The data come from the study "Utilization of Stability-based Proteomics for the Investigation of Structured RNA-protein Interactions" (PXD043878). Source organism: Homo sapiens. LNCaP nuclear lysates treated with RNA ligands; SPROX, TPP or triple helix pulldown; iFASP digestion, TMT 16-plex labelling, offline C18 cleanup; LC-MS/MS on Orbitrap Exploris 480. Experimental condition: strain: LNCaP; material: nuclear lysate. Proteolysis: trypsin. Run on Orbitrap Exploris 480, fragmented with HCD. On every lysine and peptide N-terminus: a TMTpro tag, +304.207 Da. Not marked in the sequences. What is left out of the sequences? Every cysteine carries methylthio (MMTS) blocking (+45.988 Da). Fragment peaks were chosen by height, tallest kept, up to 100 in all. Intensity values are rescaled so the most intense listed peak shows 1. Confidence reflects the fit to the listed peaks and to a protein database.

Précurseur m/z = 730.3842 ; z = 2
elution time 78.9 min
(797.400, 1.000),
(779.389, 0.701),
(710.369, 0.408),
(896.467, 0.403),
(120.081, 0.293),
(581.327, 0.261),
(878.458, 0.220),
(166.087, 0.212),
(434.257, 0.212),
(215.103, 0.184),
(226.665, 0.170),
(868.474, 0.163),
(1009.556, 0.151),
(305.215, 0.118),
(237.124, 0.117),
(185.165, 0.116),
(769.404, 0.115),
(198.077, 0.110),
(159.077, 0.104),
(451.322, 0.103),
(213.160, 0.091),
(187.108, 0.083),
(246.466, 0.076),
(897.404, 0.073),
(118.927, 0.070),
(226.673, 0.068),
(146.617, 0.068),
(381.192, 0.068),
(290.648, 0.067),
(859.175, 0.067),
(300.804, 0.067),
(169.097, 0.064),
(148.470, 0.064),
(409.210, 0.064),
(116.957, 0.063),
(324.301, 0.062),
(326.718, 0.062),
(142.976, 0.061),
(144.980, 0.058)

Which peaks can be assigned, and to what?
ion	m/z
Imm-F	120.08
y1	166.09
int(SV-H2O)	169.10
int(VL-CO)	185.17
int(SV)	187.11
int(VL)	213.16
int(VD)	215.10
y2	237.12
intact tag	305.22
b1	434.26
b2	581.33
b3	710.37
a4	769.40
b4-H2O	779.39
b4	797.40
a5	868.47
b5-H2O	878.46
b5	896.47
b6	1009.56

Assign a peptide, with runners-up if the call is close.
1. EFESVLVDAF (confidence 0.99)

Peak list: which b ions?
b1, b2, b3, b4, b5 and b6.

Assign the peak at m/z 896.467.
The ion observed at m/z 896.467 is b5. It represents the first 5 residues (EFESV), charge 1+.

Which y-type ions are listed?
y1 and y2.

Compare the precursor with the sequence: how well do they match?
Taking 730.3856 as the calculated m/z, the error equals -2.0 ppm.